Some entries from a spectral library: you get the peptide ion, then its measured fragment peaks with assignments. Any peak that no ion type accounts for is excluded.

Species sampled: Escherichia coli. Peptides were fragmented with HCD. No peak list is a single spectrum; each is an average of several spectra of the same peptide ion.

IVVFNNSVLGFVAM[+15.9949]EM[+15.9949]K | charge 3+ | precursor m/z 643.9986
1. 1057.495 44% = y9
2. 993.494 41% = y9-CH4SO
3. 944.410 79% = y8
4. 887.390 24% = y7
5. 880.414 62% = y8-CH4SO
6. 823.394 21% = y7-CH4SO
7. 774.405 35% = b7
8. 757.386 30% = b7-NH3
9. 756.396 23% = b7-H2O
10. 740.327 50% = y6
11. 687.371 15% = b6
12. 676.329 36% = y6-CH4SO
13. 641.257 100% = y5
14. 577.259 59% = y5-CH4SO
15. 570.223 25% = y4
16. 506.225 16% = y4-CH4SO
17. 405.178 11% = y3-H2O
18. 312.225 17% = b3
19. 294.145 21% = y2
20. 213.157 71% = b2
21. 205.096 11% = internal GF
22. 185.163 88% = a2
23. 177.100 18% = internal GF-CO
24. 147.111 16% = y1
25. 130.085 9% = y1-NH3
26. 129.101 15% = y1-H2O
27. 120.079 91% = imm(F)
Confidence: 99%

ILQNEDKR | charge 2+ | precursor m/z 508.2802
1. 902.469 7% = y7
2. 789.385 30% = y6
3. 772.360 11% = y6-NH3
4. 771.375 6% = y6-H2O
5. 661.327 28% = y5
6. 644.300 4% = y5-NH3
7. 547.284 5% = y4
8. 499.767 2% = precursor-NH3(2+)
9. 487.178 2% = internal QNED
10. 451.738 22% = y7(2+)
11. 418.241 4% = y3
12. 395.197 8% = y6(2+)
13. 386.683 19% = y6-NH3(2+)
14. 386.191 11% = y6-H2O(2+)
15. 355.234 2% = b3
16. 303.214 46% = y2
17. 243.109 2% = internal QN
18. 242.150 7% = internal LQ
19. 227.176 15% = b2
20. 199.181 52% = a2
21. 175.119 19% = y1
22. 158.093 3% = y1-NH3
23. 112.087 1% = imm(R-NH3)
24. 102.055 4% = imm(E)
25. 101.072 17% = imm(Q)
26. 88.040 3% = imm(D)
27. 87.056 2% = imm(N)
28. 86.097 100% = imm(L/I)
29. 84.081 5% = imm(K-NH3)
30. 84.045 11% = imm(E-H2O)
Confidence: 99%

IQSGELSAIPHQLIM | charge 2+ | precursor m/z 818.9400
1. 1395.731 52% = y13
2. 1308.700 11% = y12
3. 1133.594 14% = b11
4. 1122.633 16% = y10
5. 1009.550 23% = y9
6. 922.520 10% = y8
7. 851.481 15% = y7
8. 786.401 9% = b8
9. 768.389 6% = b8-H2O
10. 738.398 100% = y6
11. 678.866 5% = b13-H2O(2+)
12. 641.344 8% = y5
13. 631.332 7% = b12(2+)
14. 628.331 5% = b6
15. 622.326 7% = b12-H2O(2+)
16. 600.334 5% = a6
17. 515.245 14% = b5
18. 504.285 5% = y4
19. 498.220 6% = b5-NH3
20. 497.235 6% = b5-H2O
21. 402.162 8% = internal QSGE
22. 363.177 18% = internal PHQ
23. 329.181 12% = b3
24. 274.102 10% = internal SGE
25. 263.142 6% = y2
26. 242.150 66% = b2
27. 235.119 14% = internal PH
28. 225.123 21% = b2-NH3
29. 216.098 6% = internal QS
30. 214.155 6% = a2
31. 187.071 5% = internal GE
Confidence: 99%

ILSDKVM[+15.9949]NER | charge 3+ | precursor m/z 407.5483
1. 907.429 7% = y7
2. 792.403 8% = y6
3. 728.404 8% = y6-CH4SO
4. 664.307 44% = y5
5. 600.309 37% = y5-CH4SO
6. 565.238 36% = y4
7. 554.277 50% = y9(2+)
8. 545.272 10% = y9-H2O(2+)
9. 522.279 33% = y9-CH4SO(2+)
10. 501.241 36% = y4-CH4SO
11. 497.735 100% = y8(2+)
12. 488.728 11% = y8-H2O(2+)
13. 465.736 39% = y8-CH4SO(2+)
14. 454.219 19% = y7(2+)
15. 430.229 15% = internal SDKV
16. 422.221 7% = y7-CH4SO(2+)
17. 418.202 12% = y3
18. 396.705 40% = y6(2+)
19. 364.706 14% = y6-CH4SO(2+)
20. 331.161 8% = internal SDK
21. 313.151 7% = internal SDK-H2O
22. 227.176 15% = b2
23. 199.181 72% = a2
24. 175.119 43% = y1
25. 102.055 11% = imm(E)
Confidence: 99%